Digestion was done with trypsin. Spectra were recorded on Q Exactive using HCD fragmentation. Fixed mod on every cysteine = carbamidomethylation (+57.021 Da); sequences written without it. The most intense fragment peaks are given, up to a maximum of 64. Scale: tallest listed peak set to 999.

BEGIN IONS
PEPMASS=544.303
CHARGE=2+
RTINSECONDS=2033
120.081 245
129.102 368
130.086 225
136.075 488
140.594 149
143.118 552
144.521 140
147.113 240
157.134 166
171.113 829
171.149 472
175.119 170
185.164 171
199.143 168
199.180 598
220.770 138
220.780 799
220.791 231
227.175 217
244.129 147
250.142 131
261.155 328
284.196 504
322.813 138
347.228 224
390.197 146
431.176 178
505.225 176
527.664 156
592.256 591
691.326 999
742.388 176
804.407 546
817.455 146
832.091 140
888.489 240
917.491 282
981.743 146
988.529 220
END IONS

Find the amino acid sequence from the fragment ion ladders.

A precursor at m/z 544.303 with charge 2+ means a neutral mass of 1086.591 Da.

Here is the y series, read from the C-terminus and starting from water plus a proton (19.018):
y1 147.113: +128.095 = K
y2 261.155: +114.042 = N
y3 390.197: +129.042 = E
y4 505.225: +115.028 = D
y5 592.256: +87.031 = S
y6 691.326: +99.070 = V
y7 804.407: +113.081 = L/I
y8 917.491: +113.084 = L/I
y9 988.529: +71.038 = A
MH+ - last y ion: 99.07 = V

b ladder, starting at 1.007 for a proton, read from the N-terminus:
b2 171.113: +170.106 = possibly A + V, or G + L/I (order not shown)
b3 284.196: +113.083 = L/I

The spectrum matches VALIVSDENK, whose calculated mass is 1086.592 Da. The masses do not tell L from I, so that choice is not read from the ladders.

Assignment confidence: 0.90
Other possibilities: VALIVSEDNK (0.05)
Fragment matches under the best match: 129.10 -> y1-18, 130.09 -> y1-17, 143.12 -> a2, 147.11 -> y1, 171.11 -> b2, 199.18 -> internal-LI-28, 227.18 -> internal-LI, 244.13 -> y2-17, 261.16 -> y2, 284.20 -> b3, 390.20 -> y3, 431.18 -> internal-VSDE, 505.23 -> y4, 592.26 -> y5, 691.33 -> y6, 804.41 -> y7, 917.49 -> y8, 988.53 -> y9